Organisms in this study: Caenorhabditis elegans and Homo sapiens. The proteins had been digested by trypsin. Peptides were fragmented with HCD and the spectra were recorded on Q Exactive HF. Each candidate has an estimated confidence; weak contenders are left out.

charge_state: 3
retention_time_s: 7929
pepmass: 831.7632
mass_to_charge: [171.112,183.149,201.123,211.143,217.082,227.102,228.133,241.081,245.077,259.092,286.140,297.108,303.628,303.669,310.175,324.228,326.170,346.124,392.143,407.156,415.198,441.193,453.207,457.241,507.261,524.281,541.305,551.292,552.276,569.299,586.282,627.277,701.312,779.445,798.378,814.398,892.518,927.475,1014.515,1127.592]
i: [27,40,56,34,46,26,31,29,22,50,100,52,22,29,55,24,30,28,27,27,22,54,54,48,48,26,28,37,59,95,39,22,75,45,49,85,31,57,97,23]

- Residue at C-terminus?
  That is lysine (K).

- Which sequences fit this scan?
  * QGLNGVPILSEEELSLLDEFYK (confidence 99%)

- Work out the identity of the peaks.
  {"int GL": 171.11, "int PI-CO": 183.15, "int LS": 201.12, "int PI": 211.14, "int SE": 217.08, "int LN": 228.13, "int EE-H2O": 241.08, "int DE": 245.08, "int EE": 259.09, "y2": 310.18, "int PIL": 324.23, "int SEE": 346.12, "int DEF": 392.14, "b5-NH3": 453.21, "y3": 457.24, "a6": 541.31, "b6-H2O": 551.29, "b6-NH3": 552.28, "b6": 569.30, "y4": 586.28, "y5": 701.31, "b8": 779.45, "y6": 814.40, "b9": 892.52, "y7": 927.48, "y8": 1014.52, "y9": 1127.59}